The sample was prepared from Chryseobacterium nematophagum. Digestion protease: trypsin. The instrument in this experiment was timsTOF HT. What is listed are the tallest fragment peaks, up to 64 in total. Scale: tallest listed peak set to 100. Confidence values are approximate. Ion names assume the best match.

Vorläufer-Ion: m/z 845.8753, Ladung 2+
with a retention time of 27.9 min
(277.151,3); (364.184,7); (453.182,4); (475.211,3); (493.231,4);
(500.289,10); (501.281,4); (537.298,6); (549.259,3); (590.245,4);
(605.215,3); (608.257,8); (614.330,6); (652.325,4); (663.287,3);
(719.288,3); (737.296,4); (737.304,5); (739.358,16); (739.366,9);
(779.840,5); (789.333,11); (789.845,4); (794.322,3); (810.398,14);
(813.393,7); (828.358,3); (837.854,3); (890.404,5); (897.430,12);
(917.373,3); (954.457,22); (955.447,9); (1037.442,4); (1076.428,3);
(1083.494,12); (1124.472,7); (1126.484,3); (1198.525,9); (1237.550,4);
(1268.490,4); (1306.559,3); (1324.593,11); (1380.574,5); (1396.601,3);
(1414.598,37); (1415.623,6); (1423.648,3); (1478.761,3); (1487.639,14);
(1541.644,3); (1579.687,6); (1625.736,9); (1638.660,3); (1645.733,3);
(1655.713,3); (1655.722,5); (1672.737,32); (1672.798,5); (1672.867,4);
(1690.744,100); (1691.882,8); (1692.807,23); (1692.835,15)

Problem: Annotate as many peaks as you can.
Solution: 537.298 y(5), 652.325 y(6), 739.358 y(7), 810.398 y(8), 897.430 y(9), 954.457 y(10), 1083.494 y(11), 1198.525 y(12), 1414.598 y(14), 789.333 y(15) 2+, 277.151 b(2), 364.184 b(3), 493.231 b(4), 608.257 b(5), 737.296 b(6), 794.322 b(7), 1268.490 b(13), 1396.601 y(14)-H2O, 475.211 b(4)-H2O, 590.245 b(5)-H2O, 719.288 b(6)-H2O, 1690.744 precursor

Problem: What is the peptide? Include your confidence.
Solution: IYSEDEGSASN(+0.98)GGLYK [0.99]

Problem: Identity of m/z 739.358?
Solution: That's y(7) at m/z 739.358, in other words the last 7 residues (SNGGLYK), charge 1+.

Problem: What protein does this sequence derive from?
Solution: Peptidylprolyl isomerase (D1632_14250, A0A3M7L9P6), residues 222 to 237 (not unique: other genes encoding it, 1).